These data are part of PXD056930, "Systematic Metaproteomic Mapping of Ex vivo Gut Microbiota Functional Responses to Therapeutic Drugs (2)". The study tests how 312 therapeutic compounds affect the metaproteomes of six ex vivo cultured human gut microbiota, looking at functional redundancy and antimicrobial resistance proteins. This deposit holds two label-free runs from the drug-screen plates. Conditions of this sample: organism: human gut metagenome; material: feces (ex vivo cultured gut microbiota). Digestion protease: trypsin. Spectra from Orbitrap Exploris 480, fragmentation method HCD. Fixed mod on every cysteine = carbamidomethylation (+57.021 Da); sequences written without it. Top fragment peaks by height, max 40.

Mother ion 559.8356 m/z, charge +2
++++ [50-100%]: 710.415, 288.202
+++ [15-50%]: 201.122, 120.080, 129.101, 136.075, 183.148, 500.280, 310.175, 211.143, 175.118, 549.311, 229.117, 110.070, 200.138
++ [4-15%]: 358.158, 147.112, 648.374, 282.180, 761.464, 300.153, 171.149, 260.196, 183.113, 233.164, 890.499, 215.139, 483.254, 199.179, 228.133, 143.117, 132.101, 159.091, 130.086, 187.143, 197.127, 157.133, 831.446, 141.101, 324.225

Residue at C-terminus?
Arginine (R)

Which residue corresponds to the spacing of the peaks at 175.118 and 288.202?
The gap comes to 113.084. The residue that fits is leucine or isoleucine (L/I), residue mass 113.084.

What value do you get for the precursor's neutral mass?
The expression (m/z − 1.00728) × 2 evaluates to 1117.657 Da.

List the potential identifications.
[-17.0265]-QVVVPLPDIR
Estimated probability: 90%
Competing matches: nothing close

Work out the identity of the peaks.
m/z 175.118: y1
m/z 288.202: y2
m/z 500.280: y4
m/z 710.415: y6
m/z 310.175: b3
m/z 483.254: y4-17
m/z 183.113: a2
m/z 282.180: a3

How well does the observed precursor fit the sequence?
The calculated m/z is 559.8320, so the error is +6.3 ppm.

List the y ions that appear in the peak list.
y1, y2, y4 and y6.

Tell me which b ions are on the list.
b3.